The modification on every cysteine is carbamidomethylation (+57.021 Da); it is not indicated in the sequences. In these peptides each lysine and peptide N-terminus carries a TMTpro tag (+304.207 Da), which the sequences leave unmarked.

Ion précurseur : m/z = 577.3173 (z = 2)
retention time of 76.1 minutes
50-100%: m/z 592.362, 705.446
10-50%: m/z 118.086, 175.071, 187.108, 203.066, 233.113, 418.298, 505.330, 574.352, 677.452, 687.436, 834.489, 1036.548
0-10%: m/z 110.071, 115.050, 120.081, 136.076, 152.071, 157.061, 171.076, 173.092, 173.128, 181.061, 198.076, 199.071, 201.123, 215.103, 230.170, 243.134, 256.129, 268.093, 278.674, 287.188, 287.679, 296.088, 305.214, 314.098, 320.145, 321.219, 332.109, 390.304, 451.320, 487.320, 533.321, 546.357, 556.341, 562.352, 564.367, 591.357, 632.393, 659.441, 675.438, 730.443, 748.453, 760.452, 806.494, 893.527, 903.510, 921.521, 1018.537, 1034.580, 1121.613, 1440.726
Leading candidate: LSSIESDV
P(correct): 0.99
Close rivals: none
Mods: only the fixed ones; Chemical formula: C43[13C]7H85N9[15N]2O19; Mass error: +0.1 ppm; Bond coverage: 7 of 7; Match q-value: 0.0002; Source protein: Glutamate receptor ionotropic, NMDA 2B (Grin2b, Q00960); Position in protein: 1475-1482; Precursor neutral mass: 1152.620 Da; Order not fixed by the main ion series: none
Fragment assignments:
ion	m/z
y_1	118.086
y_2	233.113
y_3	320.145
b_1	418.298
b_2	505.330
b_3	592.362
b_4	705.446
b_5	834.489
b_6	921.521
b_7	1036.548
y_2-H2O	215.103
b_2-H2O	487.320
b_3-H2O	574.352
b_4-H2O	687.436
b_6-H2O	903.510
b_7-H2O	1018.537
a_1	390.304
a_3	564.367
a_4	677.452
a_5	806.494
a_6	893.527
internal-SS-H2O	157.061
internal-SI-CO	173.128
internal-SS	175.071
internal-SI	201.123
internal-SD	203.066
internal-IE	243.134
internal-ESD-H2O	314.098
internal-ESD	332.109
intact tag	305.214

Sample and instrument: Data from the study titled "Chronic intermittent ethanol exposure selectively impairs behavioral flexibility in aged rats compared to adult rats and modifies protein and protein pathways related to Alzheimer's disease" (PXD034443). Derived from Rattus norvegicus. Experimental condition: material: hippocampus; time: young adult (8 weeks old at start); tmt mix: ethanol gavage and water gavage rats; fraction: 16. Digestion: trypsin. What were the spectra measured on? Q Exactive HF.